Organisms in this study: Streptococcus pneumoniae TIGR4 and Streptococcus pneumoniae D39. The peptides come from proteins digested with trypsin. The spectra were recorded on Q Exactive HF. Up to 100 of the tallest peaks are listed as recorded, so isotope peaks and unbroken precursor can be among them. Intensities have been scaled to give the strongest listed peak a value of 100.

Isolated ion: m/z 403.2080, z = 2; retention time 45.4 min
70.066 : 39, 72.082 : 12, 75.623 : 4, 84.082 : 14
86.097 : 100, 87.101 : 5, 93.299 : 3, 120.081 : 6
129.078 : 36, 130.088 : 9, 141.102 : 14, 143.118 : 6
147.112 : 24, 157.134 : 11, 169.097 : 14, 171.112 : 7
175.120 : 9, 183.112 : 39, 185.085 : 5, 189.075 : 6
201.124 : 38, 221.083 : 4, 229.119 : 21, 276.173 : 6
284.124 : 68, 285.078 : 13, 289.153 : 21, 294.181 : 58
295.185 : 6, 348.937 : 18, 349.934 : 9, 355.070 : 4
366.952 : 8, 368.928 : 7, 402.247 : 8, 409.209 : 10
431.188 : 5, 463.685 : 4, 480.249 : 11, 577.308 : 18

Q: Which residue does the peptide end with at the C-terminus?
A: The residue is lysine (K).

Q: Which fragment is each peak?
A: 147.112 = y1+, 294.181 = y2+, 409.209 = y3+, 480.249 = y4+, 289.153 = y5++, 229.119 = b2+, 130.088 = y1-NH3+, 276.173 = y2-H2O+, 201.124 = a2+, 141.102 = internal-PA-CO, 169.097 = internal-PA, 284.124 = internal-DPA, 70.066 = immonium P, 84.082 = immonium K-NH3, 86.097 = immonium L/I, 120.081 = immonium F, 87.101 = immonium L/I isotope, 295.185 = y2+ isotope

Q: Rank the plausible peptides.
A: LDPADFK
Certainty: very high, 99%

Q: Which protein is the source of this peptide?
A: Peptidase T (pepT, Q04KS5, Streptococcus pneumoniae), residues 114 to 120.

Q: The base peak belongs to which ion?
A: Ion immonium L/I is the peak at m/z 86.097: the immonium ion of leucine or isoleucine.

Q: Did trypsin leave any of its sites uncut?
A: Count: 0.

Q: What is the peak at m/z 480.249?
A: The peak at m/z 480.249 is y4+: the last 4 residues (ADFK), charge 1+.